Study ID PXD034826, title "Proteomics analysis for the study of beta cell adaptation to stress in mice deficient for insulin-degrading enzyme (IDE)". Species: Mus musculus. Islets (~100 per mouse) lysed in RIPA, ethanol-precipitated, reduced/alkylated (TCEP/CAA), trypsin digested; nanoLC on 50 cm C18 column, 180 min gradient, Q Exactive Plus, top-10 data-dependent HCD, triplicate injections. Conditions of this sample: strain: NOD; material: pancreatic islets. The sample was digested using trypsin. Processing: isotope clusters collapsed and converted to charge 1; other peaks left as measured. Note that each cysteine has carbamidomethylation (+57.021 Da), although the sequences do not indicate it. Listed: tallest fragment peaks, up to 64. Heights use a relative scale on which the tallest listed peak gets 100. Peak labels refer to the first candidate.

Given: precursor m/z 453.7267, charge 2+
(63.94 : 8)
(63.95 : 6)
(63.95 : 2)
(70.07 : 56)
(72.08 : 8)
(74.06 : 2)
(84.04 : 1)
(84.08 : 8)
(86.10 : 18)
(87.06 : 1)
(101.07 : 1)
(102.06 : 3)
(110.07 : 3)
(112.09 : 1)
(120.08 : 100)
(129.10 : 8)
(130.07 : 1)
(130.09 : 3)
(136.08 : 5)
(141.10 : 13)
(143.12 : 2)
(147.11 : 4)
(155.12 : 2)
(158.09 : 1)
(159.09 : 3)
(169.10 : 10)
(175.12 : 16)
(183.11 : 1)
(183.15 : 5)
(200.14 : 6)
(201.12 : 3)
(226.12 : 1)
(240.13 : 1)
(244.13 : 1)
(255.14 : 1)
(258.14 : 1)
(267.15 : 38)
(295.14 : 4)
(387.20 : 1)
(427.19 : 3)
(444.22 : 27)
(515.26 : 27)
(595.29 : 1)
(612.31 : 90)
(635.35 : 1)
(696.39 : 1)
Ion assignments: y1 +R 175.12 | y3 +PD 387.20 | y4 +G 444.22 | y5 +A 515.26 | y6 +P 612.31 | b2 +FF 295.14 | y1-NH3 158.09 | y4-NH3 427.19 | y6-NH3 595.29 | a2 267.15 | int. PA-CO 141.10 | int. PA 169.10 | int. PAG 226.12 | immonium P 70.07 | immonium R-NH3 112.09 | immonium F 120.08
Top hit: FFPAGPDR [0.99]
Calculated mass: 905.4396 Da | Precursor mass error: -0.8 ppm | Source protein: Protein disulfide-isomerase A2 (Pdia2, D3Z6P0) | Location: 469-476 | Residues the ladder does not order: P6-D7